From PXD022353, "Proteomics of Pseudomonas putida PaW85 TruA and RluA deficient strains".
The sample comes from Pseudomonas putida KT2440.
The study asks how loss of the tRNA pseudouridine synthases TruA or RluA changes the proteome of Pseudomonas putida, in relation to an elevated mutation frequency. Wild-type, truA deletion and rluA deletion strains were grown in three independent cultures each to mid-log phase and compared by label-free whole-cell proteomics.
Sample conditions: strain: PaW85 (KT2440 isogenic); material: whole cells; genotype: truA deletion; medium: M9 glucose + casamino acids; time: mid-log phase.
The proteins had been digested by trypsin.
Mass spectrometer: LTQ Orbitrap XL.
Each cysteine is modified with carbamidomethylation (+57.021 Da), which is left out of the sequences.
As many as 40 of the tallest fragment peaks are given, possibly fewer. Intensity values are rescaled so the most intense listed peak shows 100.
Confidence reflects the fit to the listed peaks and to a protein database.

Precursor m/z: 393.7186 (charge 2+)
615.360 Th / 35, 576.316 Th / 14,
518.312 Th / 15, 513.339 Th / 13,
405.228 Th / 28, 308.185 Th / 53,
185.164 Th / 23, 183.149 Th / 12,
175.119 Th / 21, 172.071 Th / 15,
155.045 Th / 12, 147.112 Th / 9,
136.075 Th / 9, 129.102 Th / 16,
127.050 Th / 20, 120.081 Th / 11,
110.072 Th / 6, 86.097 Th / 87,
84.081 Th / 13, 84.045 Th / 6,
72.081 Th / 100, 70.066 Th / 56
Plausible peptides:
#1 GNPLMVR (almost certain, 98%)
Calculated monoisotopic mass: 785.4218 Da
Mass error: +1.1 ppm
Explained intensity: 74%
Backbone bonds with an ion: 4 of 6
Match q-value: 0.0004
From protein: Uncharacterized protein (PP_5643, A0A140FWJ5)
Residues the ladder does not order: G1-N2, M5-V6
Ions assigned: 175.119 y1; 405.228 y3; 518.312 y4; 615.360 y5; 308.185 y5++; 172.071 b2; 155.045 b2-NH3; 70.066 imm P; 72.081 imm V; 86.097 imm L/I